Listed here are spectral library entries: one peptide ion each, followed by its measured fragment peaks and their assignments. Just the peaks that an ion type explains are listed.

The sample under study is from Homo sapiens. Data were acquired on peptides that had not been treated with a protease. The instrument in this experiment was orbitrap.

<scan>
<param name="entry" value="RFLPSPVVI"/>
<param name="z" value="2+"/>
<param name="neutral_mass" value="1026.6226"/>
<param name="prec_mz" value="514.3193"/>
<productMz>797.4657 769.4700 601.3447 583.3346 86.0970 231.1698 868.5380 896.5324 132.1019 680.3867 698.3941 120.0808 670.3998 417.2595 169.1333 292.1703 197.1279 573.3491 296.1960 389.2673 427.2894 301.1763</productMz>
<height>100 78 50 47 26 24 23 19 17 7 7 5 5 5 4 3 3 2 2 1 1 1</height>
<annotation>"b7" "a7" "b5" "b5-18" "imm(L/I)" "y2" "a8" "b8" "y1" "b6-18" "b6" "imm(F)" "a6" "b3" "PV-28 internal" "b5-18^2+" "PV internal" "a5" "PVV internal" "a3" "y4" "b5^2+"</annotation>
</scan>
Estimated confidence: 0.98

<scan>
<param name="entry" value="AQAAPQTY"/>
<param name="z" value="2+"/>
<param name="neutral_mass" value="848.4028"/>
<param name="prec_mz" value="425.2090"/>
<productMz>136.0757 70.0656 101.0713 182.0811 84.0448 74.0606 271.1389 200.1028 490.2285 283.1293 342.1780 183.0767</productMz>
<height>100 91 49 48 46 40 31 28 20 18 18 10</height>
<annotation>"imm(Y)" "imm(P)" "imm(Q)" "y1" "imm(Q-17)" "imm(T)" "b3" "b2" "y4-18" "y2" "b4" "b2-17"</annotation>
</scan>
Estimated confidence: 0.98

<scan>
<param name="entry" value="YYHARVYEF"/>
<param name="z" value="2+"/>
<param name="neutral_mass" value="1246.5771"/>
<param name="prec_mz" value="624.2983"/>
<productMz>921.4587 136.0757 784.3986 299.1392 110.0716 120.0808 166.0860 1084.5132 277.1180 464.1958 691.3303 102.0554 790.3950 953.4554 713.3594 293.1121 395.7019 301.1277 346.1674 1082.4871 541.7513 936.4247 327.1329 446.1792 925.4645 1054.5045 1065.4656 762.3976 265.1192 209.1030</productMz>
<height>100 75 45 26 23 23 12 11 10 9 7 6 6 6 6 5 5 4 4 4 4 4 3 3 2 2 2 2 2 1</height>
<annotation>"y7" "imm(Y)" "y6" "a2" "imm(H)" "imm(F)" "y1" "y8" "y2-18" "b3" "b5" "imm(E)" "b6" "b7" "y5" "YE internal" "b6^2+" "YH internal" "b5^2+" "b8" "b8^2+" "b7-17" "b2" "b3-18" "a7" "a8" "b8-17" "a6" "YE-28 internal" "HA internal"</annotation>
</scan>
Estimated confidence: 0.99

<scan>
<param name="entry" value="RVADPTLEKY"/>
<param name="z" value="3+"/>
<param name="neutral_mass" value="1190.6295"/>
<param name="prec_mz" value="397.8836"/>
<productMz>442.2402 136.0754 86.0969 240.1344 84.0815 310.1760 1191.6354 327.2131 182.0816 391.8813 539.2954 88.0396 552.3030 622.3289 256.1752 439.2186 421.2090 171.1131 84.0438 640.3415 653.3474 293.1486 258.1448 215.1384 299.2191 102.0552</productMz>
<height>100 56 44 21 18 17 15 14 13 12 9 9 8 8 8 6 5 5 4 4 4 3 3 3 3 2</height>
<annotation>"b4" "imm(Y)" "imm(L/I)" "EK-18 internal" "imm(K-17)" "y2" "p" "b3" "y1" "p-18^3+" "b5" "imm(D)" "y4" "b6-18" "b2" "y3" "y3-18" "VA internal" "imm(E-18)" "b6" "y5" "y2-17" "EK internal" "TL internal" "a3" "imm(E)"</annotation>
</scan>
Estimated confidence: 0.99

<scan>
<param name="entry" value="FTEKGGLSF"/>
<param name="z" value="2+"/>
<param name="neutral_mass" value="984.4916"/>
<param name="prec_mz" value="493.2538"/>
<productMz>120.0809 86.0968 166.0861 253.1178 221.1282 737.3774 838.4280 84.0816 733.3842 249.1238 356.2283 820.4210 171.1131 350.1712 608.3372 240.1346 231.1140 620.3038 315.1661 719.3769 705.3867 802.3947 74.0610 235.1082 462.2319 720.3698 258.1448</productMz>
<height>100 77 48 24 18 15 14 11 8 8 6 6 6 5 5 4 4 4 3 3 3 2 2 2 2 2 1</height>
<annotation>"imm(F)" "imm(L/I)" "y1" "y2" "a2" "y7" "y8" "imm(K-17)" "b7" "b2" "KGGL internal" "b8" "GL internal" "a3" "y6" "EK-18 internal" "b2-18" "b6" "EKG internal" "y7-18" "a7" "b8-18" "imm(T)" "y2-18" "y5-18" "y7-17" "EK internal"</annotation>
</scan>
Estimated confidence: 0.99